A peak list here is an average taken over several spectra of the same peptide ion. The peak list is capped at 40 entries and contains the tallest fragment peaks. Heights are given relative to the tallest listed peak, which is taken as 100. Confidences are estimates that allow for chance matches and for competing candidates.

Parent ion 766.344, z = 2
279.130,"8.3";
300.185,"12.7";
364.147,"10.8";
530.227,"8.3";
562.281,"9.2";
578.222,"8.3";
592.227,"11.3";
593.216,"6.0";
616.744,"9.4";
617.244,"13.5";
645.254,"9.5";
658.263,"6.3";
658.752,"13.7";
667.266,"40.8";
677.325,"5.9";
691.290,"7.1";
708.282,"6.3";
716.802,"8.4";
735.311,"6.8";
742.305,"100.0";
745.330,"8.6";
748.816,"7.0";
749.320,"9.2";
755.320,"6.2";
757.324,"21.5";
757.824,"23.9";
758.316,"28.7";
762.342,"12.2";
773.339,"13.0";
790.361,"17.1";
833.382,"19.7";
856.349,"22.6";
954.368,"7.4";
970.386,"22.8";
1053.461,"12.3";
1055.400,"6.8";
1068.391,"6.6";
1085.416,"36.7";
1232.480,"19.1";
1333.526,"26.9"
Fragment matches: 742.305 [y6+], 667.266 [y11++], 1085.416 [y9+], 758.316 [p-NH3++ M+1], 1333.526 [y11+], 757.824 [p-NH3++], 970.386 [y8+], 856.349 [y7+], 757.324 [p-H2O++], 1232.480 [y10+], 790.361 [b7+], 658.752 [y11-NH3++], 617.244 [y10++ M+1], 773.339 [b7-NH3+], 300.185 [b3+], 364.147 [TFD internal], 645.254 [y5+], 616.744 [y10++], 562.281 [b5+], 716.802 [y12++], 279.130 [y2+], 530.227 [y4+], 1068.391 [y9-NH3+], 658.263 [y11-H2O++], 708.282 [y12-NH3++]
Interpretation: VVTFDNNPDNHPY
Confidence in the match: 0.99
Mods: none

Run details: Taxonomy: Zea mays. Ion dissociation was performed by CID.